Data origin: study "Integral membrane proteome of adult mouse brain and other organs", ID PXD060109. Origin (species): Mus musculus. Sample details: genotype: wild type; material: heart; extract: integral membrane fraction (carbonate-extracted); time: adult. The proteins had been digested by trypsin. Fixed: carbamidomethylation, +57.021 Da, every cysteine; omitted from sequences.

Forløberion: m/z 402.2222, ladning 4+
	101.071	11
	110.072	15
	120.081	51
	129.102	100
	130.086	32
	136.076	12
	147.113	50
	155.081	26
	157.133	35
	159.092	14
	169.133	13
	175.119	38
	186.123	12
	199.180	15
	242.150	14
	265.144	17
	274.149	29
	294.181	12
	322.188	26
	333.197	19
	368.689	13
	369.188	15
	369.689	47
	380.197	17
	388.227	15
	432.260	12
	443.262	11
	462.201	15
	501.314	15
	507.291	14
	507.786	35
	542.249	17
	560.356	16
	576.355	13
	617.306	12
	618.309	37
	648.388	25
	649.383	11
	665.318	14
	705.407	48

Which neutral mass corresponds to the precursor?
Taking the proton mass 1.00728 off the m/z and then multiplying by 4 gives 1604.860 Da.

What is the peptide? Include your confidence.
GKM[Oxidation]ELQETIKVWK 99%

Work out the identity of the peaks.
147.113: y1
432.260: y3
560.356: y4
186.123: b2
462.201: b4
129.102: y1-H2O
130.086: y1-NH3
443.262: y7-H2O^2+
507.291: y8-H2O^2+
507.786: y8-NH3^2+
101.071: imm. Q
159.092: imm. W